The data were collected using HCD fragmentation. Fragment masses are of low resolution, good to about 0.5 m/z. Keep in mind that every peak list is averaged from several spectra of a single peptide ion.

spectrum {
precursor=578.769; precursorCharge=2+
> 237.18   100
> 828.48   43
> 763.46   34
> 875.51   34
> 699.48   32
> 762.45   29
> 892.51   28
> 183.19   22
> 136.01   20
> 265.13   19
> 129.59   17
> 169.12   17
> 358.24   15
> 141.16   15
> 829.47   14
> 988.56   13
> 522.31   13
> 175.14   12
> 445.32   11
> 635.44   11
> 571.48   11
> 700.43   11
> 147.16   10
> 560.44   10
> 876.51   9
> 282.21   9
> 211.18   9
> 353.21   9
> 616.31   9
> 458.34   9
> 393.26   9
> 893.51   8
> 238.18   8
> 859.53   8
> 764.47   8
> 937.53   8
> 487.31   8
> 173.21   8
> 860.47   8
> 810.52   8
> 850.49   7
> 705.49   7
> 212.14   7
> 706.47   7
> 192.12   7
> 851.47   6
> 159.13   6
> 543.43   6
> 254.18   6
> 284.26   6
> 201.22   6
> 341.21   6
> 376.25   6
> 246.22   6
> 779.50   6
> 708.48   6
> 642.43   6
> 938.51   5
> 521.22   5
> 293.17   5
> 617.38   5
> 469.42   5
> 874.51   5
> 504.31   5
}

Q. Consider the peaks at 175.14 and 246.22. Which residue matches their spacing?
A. The two peaks differ by 71.08; this matches alanine (A), residue mass 71.04.

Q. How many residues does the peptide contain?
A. Length: 10 residues.

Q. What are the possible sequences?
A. TYEGALEM(+15.99)AR, probability 0.99

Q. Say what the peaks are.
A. 175.14 y(1) | 246.22 y(2) | 393.26 y(3) | 635.44 y(5) | 763.46 y(7) | 892.51 y(8) | 265.13 b(2) | 874.51 y(8)-H2O | 875.51 y(8)-NH3 | 237.18 a(2) | 522.31 y(4) or b(5) | 136.01 immonium Y | 876.51 y(8)-NH3 13C | 893.51 y(8) 13C

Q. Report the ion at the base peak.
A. The peak at m/z 237.18 belongs to a(2), i.e. the first 2 residues (TY), charge 1+, minus CO.

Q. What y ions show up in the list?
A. y1, y2, y3, y5, y7 and y8.